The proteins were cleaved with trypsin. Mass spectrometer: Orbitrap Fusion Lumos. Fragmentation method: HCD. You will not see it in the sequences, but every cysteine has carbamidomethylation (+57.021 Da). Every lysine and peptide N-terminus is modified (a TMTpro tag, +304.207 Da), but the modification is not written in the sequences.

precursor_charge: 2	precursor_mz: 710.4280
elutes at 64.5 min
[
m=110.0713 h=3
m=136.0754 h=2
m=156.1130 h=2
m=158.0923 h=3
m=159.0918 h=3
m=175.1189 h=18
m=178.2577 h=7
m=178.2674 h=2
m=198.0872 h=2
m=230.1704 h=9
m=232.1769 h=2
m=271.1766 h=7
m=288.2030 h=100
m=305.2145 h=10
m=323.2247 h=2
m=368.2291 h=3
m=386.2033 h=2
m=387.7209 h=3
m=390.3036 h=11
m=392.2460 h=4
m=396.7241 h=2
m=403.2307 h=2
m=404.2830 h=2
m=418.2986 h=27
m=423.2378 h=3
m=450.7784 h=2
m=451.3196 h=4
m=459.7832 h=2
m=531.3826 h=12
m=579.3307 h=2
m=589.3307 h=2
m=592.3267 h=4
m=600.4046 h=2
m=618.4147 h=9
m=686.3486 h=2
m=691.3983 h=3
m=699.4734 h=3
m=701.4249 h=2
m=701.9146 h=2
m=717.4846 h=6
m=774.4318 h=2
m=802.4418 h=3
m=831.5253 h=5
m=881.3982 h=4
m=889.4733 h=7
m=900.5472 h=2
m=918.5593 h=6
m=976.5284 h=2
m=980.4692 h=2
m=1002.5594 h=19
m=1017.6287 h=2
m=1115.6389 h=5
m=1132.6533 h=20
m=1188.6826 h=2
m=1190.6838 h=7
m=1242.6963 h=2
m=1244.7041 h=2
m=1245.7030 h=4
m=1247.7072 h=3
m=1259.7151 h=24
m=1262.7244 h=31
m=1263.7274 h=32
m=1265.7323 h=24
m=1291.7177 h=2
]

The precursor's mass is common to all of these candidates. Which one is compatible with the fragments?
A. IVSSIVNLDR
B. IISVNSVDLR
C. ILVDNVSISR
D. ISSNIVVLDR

B; IISVNSVDLR. Matched b and y ions stand at 5 for A, 15 for B, 5 for C and 6 for D.

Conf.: very high, 99%
Fragment ions: 158.0923 y1-NH3, 175.1189 y1, 271.1766 y2-NH3, 288.2030 y2, 305.2145 tag ion, 386.2033 y3-NH3, 390.3036 a1, 403.2307 y3, 418.2986 b1, 531.3826 b2, 589.3307 y5, 600.4046 b3-H2O, 618.4147 b3, 686.3486 y6-NH3, 699.4734 b4-H2O, 701.4249 p-H2O(2+), 701.9146 p-NH3(2+), 717.4846 b4, 802.4418 y7, 831.5253 b5, 889.4733 y8, 900.5472 b6-H2O, 918.5593 b6, 1002.5594 y9, 1017.6287 b7, 1132.6533 b8